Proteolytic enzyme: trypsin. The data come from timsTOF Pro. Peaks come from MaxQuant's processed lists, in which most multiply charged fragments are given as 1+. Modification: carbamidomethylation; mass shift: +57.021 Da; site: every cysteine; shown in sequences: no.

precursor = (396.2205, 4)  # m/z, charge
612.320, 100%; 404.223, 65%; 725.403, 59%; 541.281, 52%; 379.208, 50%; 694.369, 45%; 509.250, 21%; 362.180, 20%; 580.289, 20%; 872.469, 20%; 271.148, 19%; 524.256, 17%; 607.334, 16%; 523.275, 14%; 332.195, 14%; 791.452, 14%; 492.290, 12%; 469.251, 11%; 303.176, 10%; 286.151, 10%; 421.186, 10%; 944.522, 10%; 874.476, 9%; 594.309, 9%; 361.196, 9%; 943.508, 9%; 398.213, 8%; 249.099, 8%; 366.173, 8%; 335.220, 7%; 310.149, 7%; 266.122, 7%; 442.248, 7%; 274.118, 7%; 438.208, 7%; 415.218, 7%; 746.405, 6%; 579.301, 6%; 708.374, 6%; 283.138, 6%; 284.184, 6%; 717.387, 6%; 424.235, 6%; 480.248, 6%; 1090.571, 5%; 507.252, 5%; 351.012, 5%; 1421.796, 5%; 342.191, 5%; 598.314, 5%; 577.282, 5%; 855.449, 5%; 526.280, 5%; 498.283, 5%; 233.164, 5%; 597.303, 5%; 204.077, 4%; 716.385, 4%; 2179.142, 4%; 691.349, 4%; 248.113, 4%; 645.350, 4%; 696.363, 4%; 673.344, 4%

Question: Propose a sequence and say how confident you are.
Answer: LQHLFAFLAHTQR
Estimated probability: 0.99

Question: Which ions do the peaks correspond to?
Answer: int. QH (266.122), y4^2 (271.148), y2-NH3 (286.151), y2 (303.176), int. AHT (310.149), int. LFA (332.195), b3-H2O (361.196), b3-NH3 (362.180), b3 (379.208), int. HLF (398.213), y3 (404.223), int. AHTQ (438.208), int. HLFA (469.251), b4 (492.290), y4-H2O (523.275), y4-NH3 (524.256), y4 (541.281), y5-H2O (594.309), y5 (612.320), y6-NH3 (708.374), y6 (725.403), y7-NH3 (855.449), y7 (872.469), y8 (943.508), y9 (1090.571)

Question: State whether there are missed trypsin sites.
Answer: No missed sites.

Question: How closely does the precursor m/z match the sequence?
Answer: Expected m/z 396.2217; deviation -3.0 ppm.

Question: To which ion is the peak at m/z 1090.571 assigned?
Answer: m/z 1090.571 is assigned as y9, that is, the last 9 residues (FAFLAHTQR), charge 1+.